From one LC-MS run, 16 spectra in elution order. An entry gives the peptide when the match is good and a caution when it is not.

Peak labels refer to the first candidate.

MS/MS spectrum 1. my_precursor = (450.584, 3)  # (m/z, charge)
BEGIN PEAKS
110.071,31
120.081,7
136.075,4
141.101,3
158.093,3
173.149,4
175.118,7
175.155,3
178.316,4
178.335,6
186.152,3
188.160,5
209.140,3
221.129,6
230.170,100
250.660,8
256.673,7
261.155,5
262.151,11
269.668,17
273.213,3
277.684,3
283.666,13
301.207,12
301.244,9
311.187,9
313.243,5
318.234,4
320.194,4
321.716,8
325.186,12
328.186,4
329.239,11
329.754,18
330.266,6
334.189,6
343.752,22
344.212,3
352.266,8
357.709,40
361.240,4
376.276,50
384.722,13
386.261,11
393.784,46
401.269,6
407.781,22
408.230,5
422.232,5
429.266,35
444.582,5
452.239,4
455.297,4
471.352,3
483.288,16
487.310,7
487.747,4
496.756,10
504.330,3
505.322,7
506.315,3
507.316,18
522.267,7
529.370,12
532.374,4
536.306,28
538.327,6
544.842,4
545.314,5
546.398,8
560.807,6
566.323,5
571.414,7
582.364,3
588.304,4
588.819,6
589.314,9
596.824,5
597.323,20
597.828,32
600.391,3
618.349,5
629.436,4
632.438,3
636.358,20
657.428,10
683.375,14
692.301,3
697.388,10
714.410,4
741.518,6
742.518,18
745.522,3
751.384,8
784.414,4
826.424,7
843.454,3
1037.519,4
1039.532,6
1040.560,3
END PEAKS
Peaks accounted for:
376.276: y(1) +K[TMT6plex]
536.306: y(2) +C[Carbamidomethyl]
683.375: y(3) +F
301.207: b(1) +[TMT6plex]-A
429.266: b(2) +Q
566.323: b(3) +H
283.666: b(3) 2+
334.189: b(4) 2+ +T
452.239: y(5)-H2O 2+
325.186: b(4)-H2O 2+
273.213: a(1)
401.269: a(2)
538.327: a(3)
444.582: parent-H2O 3+
110.071: H immonium
120.081: F immonium
230.170: intact tag
Candidates:
#1 [TMT6plex]-AQHTFC[Carbamidomethyl]K[TMT6plex] - 0.65

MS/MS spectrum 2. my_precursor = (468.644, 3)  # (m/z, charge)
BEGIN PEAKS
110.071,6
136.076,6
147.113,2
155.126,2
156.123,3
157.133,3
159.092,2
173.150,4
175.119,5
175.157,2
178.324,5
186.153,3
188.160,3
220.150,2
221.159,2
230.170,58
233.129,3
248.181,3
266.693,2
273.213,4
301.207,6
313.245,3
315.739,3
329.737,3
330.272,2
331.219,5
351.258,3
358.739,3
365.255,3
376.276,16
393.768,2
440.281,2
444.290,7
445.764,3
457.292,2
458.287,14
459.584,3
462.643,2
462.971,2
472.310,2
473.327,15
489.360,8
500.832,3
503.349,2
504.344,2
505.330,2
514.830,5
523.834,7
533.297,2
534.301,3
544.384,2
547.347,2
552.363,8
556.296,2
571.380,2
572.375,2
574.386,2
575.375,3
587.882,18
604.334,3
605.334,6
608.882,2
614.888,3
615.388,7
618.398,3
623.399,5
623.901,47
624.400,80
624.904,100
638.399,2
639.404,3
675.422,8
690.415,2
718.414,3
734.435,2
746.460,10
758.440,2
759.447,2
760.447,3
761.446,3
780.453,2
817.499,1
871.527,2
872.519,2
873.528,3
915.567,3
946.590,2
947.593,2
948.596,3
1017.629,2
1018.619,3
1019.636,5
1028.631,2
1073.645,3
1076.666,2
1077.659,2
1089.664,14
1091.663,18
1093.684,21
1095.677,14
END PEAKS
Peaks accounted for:
376.276: y(1) +K[TMT6plex]
489.360: y(2) +L
618.398: y(3) +E
675.422: y(4) +G
746.460: y(5) +A
552.363: y(6) 2+ +K[TMT6plex]
301.207: b(1) +[TMT6plex]-A
329.737: b(2) 2+ +K[TMT6plex]
365.255: b(3) 2+ +A
393.768: b(4) 2+ +G
915.567: b(5) +E
458.287: b(5) 2+
514.830: b(6) 2+ +L
273.213: a(1)
462.643: parent-H2O 3+
462.971: parent-NH3 3+
230.170: intact tag
Candidates:
#1 [TMT6plex]-AK[TMT6plex]AGELK[TMT6plex] - 0.90
Matched intensity: 22%
From protein: Splicing factor 3B subunit 1 (SF3B1, O75533)
Position in protein: 176-182
Protein's organism: Homo sapiens

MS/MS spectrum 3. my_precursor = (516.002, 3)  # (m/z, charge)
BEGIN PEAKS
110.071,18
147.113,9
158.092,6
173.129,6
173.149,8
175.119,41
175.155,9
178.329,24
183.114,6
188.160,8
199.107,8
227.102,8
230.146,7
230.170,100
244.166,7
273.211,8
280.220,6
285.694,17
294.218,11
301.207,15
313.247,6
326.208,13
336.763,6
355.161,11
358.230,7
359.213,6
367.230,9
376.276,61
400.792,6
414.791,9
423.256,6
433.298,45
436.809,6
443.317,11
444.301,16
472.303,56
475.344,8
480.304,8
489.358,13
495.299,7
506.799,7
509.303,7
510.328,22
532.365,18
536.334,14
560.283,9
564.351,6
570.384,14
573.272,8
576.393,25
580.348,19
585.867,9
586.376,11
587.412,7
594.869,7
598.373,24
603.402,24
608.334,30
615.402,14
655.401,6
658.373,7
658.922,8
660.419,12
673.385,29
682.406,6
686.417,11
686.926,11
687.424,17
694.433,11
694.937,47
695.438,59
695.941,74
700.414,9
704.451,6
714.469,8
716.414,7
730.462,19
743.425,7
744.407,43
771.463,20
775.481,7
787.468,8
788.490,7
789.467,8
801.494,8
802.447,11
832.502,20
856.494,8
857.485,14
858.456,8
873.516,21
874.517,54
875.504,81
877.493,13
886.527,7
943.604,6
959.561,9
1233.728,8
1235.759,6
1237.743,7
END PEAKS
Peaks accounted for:
376.276: y(1) +K[TMT6plex]
475.344: y(2) +V
603.402: y(3) +Q
294.218: b(1) 2+ +[TMT6plex]-K[TMT6plex]
414.791: b(3) 2+ +LQ
943.604: b(4) +D
472.303: b(4) 2+
536.334: b(5) 2+ +Q
585.867: b(6) 2+ +V
586.376: y(3)-NH3
700.414: y(4)-H2O
510.328: parent-NH3 3+
230.170: intact tag
Candidates:
#1 [TMT6plex]-K[TMT6plex]LQDQVK[TMT6plex] - 0.65

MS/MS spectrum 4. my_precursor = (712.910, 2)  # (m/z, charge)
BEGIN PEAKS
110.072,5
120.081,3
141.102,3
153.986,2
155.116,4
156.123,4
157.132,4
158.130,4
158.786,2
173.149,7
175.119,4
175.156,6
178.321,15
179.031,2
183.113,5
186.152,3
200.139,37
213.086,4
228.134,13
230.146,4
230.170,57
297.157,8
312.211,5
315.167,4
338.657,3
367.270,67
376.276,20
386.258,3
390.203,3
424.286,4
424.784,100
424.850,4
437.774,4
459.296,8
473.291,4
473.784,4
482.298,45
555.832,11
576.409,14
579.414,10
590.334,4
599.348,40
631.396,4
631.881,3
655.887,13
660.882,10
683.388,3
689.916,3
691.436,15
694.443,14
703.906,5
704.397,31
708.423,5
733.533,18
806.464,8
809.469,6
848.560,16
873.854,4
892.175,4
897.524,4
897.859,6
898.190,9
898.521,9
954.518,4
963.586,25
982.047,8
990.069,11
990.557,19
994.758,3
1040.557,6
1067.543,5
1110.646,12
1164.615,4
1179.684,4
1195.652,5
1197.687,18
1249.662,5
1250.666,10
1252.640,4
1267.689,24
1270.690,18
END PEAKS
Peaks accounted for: no ion series assigned
Candidates: unidentified

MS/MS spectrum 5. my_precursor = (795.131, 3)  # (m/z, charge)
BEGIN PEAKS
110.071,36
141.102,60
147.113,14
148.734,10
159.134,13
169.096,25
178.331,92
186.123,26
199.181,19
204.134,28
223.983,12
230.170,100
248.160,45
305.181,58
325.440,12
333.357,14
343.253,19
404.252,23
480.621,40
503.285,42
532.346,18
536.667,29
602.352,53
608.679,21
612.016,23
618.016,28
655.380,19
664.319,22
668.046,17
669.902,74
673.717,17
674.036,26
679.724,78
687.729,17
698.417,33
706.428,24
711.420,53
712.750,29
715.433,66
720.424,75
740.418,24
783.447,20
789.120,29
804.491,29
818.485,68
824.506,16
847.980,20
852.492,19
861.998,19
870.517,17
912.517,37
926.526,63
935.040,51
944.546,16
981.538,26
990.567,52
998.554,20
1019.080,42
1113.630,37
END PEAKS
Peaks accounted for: no ion series assigned
Candidates: no confident match

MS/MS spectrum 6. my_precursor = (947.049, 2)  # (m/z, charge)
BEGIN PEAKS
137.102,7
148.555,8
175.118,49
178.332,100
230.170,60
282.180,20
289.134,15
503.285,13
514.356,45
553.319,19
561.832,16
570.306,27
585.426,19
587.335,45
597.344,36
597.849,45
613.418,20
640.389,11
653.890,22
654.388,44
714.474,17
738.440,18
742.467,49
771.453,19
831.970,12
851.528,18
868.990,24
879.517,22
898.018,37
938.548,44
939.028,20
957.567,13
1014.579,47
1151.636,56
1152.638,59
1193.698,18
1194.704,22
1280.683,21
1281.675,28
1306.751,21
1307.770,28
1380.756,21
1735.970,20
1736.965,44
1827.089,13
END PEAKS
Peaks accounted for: no ion series assigned
Candidates: no confident match

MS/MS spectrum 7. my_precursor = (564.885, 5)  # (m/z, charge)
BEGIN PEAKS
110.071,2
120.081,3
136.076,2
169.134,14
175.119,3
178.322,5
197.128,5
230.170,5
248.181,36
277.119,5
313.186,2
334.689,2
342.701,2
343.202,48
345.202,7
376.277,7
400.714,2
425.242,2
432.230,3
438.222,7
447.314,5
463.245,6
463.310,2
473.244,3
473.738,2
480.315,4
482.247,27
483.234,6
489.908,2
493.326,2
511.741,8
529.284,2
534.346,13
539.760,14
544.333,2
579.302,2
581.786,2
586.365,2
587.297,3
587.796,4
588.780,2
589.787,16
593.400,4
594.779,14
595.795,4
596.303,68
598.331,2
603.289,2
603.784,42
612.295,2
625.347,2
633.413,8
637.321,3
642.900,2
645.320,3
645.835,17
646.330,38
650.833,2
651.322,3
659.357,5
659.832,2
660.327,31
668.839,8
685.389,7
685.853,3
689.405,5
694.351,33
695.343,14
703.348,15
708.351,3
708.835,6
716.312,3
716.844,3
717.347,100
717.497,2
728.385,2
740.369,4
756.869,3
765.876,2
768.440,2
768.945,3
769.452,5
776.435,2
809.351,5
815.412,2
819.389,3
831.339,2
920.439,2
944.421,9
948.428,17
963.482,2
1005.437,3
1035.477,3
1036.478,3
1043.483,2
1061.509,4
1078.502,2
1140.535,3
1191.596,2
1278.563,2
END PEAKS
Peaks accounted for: no ion series assigned
Candidates: no peptide assigned
Several fragments fit a peptide of similar m/z: [TMT6plex]-NSLDC[Carbamidomethyl]EIVSAK[TMT6plex]/3 at m/z 565.31, with y(1) 376.277, y(2) 447.314, y(3) 534.346, b(3) 544.333, y(4) 633.413, b(4) 659.357, b(5) 819.389, b(6) 948.428, b(7) 1061.509

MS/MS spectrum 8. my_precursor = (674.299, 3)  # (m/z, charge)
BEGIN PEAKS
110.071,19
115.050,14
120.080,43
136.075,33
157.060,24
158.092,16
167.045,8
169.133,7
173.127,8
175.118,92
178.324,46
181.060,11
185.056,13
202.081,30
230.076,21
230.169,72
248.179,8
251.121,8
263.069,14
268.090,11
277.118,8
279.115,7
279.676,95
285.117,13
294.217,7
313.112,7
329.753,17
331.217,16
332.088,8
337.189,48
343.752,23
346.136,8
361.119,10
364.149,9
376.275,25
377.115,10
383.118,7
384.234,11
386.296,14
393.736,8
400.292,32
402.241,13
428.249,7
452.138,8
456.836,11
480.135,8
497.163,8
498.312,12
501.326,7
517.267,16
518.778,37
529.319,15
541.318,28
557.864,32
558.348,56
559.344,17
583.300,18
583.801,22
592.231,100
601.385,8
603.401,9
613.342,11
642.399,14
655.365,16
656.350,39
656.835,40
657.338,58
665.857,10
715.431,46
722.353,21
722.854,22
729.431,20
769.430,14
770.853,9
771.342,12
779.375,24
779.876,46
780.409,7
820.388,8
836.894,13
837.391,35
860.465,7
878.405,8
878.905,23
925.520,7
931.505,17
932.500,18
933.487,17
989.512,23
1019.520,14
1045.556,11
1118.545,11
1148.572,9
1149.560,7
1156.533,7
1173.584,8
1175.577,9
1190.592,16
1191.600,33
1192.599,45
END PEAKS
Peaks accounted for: no ion series assigned
Candidates: no peptide assigned

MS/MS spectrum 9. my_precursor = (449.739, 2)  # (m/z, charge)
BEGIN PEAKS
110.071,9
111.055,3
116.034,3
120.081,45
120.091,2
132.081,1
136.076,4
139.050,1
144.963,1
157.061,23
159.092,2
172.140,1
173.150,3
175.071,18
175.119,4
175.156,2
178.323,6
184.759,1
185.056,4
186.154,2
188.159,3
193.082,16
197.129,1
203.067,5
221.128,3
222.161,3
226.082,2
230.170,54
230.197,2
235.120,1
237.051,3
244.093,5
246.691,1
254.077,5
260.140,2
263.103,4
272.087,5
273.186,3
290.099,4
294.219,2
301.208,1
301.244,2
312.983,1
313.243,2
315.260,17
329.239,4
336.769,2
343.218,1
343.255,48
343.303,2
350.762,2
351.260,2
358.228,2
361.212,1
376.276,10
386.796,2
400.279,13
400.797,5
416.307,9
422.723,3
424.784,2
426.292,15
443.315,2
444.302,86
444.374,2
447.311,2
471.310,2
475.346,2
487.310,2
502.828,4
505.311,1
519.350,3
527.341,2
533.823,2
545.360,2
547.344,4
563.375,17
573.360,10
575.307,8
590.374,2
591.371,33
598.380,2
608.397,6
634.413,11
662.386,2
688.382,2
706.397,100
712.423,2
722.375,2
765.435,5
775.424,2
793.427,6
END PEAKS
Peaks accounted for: no ion series assigned
Candidates: no reliable match

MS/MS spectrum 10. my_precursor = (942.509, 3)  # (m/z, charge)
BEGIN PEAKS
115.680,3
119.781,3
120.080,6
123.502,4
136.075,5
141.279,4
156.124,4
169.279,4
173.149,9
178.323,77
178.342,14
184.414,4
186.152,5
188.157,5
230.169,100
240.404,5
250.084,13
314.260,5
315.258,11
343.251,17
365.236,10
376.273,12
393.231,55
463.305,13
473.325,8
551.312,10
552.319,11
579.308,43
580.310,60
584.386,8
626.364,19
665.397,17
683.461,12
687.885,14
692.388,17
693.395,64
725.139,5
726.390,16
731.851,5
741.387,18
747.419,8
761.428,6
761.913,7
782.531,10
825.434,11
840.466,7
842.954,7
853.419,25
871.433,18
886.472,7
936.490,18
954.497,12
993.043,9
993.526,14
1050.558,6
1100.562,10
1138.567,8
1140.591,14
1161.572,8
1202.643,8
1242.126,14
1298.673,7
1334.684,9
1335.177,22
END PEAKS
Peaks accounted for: no ion series assigned
Candidates: no confident match

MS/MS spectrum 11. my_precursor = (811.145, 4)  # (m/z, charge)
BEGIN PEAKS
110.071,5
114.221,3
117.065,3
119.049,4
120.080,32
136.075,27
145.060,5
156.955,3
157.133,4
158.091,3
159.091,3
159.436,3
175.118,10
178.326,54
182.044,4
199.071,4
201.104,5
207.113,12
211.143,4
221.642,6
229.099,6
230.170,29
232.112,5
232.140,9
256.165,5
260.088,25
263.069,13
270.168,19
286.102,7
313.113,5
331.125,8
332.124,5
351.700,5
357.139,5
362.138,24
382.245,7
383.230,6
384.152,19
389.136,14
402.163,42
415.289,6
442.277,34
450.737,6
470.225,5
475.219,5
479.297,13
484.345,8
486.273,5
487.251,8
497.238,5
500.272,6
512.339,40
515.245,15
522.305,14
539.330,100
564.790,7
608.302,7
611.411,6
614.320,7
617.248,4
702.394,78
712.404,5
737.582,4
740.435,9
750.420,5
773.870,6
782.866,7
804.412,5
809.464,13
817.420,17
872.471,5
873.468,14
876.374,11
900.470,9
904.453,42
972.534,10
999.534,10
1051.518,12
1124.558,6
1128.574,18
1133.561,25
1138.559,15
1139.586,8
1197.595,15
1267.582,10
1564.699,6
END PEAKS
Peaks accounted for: no ion series assigned
Candidates: unassigned

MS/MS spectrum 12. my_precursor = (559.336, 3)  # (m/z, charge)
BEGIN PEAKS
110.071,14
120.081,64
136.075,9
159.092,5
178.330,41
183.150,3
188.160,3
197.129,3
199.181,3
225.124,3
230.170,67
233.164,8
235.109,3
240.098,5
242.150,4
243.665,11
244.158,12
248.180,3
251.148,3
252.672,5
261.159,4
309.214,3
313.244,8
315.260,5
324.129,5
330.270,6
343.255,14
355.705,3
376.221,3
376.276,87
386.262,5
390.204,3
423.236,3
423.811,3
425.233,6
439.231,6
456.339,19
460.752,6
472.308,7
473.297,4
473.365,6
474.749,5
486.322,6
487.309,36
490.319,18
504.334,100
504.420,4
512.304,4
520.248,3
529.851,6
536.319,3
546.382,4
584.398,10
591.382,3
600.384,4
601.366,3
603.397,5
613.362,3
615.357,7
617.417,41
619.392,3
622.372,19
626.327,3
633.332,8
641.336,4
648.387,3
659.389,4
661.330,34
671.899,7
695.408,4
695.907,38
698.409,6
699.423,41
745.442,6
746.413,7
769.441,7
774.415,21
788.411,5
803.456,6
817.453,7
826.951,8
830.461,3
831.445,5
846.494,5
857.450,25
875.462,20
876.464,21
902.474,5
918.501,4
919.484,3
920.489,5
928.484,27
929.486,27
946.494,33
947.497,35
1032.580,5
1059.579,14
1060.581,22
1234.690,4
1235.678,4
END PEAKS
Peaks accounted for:
376.276: y(1) +K[TMT6plex]
504.334: y(2) +Q
252.672: y(2) 2+
617.417: y(3) +L
309.214: y(3) 2+
846.494: y(5) +DN
659.389: y(7) 2+ +K[TMT6plex]N
1059.579: b(5)
486.322: y(2)-H2O
487.309: y(2)-NH3
244.158: y(2)-NH3 2+
600.384: y(3)-NH3
230.170: intact tag
Candidates:
#1 [TMT6plex]-EK[TMT6plex]NDNLQK[TMT6plex] - 0.55

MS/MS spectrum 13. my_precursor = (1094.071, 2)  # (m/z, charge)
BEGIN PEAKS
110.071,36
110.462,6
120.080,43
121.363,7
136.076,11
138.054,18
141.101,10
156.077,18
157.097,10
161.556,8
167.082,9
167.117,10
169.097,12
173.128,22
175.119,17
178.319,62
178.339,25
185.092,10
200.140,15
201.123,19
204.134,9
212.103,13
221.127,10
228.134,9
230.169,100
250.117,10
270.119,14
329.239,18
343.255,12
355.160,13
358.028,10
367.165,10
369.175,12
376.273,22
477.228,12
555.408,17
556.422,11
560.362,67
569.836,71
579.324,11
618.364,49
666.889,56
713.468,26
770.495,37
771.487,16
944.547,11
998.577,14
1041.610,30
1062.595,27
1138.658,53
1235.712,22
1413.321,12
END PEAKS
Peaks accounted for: no ion series assigned
Candidates: no peptide assigned

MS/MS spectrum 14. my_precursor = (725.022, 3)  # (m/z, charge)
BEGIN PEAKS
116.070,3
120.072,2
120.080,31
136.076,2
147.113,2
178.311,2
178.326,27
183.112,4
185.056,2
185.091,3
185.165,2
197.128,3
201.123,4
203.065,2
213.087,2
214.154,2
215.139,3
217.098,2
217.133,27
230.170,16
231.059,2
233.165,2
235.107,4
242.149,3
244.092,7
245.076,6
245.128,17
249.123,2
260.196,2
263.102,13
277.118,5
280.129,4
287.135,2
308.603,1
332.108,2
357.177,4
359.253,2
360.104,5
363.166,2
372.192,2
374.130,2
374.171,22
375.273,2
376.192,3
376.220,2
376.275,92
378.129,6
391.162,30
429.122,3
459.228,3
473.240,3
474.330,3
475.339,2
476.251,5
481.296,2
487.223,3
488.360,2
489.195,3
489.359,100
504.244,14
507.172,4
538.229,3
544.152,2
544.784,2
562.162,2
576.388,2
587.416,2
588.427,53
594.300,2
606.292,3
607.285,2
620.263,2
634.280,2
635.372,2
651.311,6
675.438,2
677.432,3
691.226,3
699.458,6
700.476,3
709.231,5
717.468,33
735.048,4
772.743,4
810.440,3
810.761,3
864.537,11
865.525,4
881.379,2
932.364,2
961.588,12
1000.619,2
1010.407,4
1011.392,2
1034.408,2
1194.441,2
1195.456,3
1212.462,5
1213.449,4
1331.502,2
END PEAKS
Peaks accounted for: no ion series assigned
Candidates: unassigned

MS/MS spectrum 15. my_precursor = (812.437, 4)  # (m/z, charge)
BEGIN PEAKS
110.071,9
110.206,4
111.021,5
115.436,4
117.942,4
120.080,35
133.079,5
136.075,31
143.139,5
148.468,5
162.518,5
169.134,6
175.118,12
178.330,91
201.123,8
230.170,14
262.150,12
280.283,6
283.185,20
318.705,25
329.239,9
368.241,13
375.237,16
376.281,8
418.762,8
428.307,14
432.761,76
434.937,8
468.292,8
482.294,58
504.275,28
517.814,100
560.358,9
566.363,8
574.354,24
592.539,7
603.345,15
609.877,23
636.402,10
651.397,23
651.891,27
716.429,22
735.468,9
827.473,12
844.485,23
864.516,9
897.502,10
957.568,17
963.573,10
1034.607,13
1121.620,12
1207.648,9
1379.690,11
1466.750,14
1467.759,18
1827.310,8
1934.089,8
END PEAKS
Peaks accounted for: no ion series assigned
Candidates: unidentified

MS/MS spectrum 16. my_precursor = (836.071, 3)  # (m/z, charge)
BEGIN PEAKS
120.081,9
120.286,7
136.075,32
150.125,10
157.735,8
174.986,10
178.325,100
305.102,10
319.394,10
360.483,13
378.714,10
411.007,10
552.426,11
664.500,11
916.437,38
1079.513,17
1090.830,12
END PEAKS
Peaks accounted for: no ion series assigned
Candidates: unknown

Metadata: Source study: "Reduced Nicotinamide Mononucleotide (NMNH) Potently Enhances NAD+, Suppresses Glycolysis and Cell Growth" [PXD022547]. Sample origin: Homo sapiens. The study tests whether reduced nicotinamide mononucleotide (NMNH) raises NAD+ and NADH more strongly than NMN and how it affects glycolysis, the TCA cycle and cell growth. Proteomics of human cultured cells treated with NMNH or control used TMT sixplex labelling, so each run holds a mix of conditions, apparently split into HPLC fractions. Proteins extracted in 8 M urea, reduced, alkylated, trypsin digested 14 h, TMT sixplex labelled, pooled, desalted, HPLC fractionated; nano-LC-MS/MS on Orbitrap Fusion Lumos in data-dependent acquisition. Sample details: material: cultured cells. Proteolysis was carried out with trypsin. Precursors were fragmented using HCD; instrument: Orbitrap Fusion Lumos.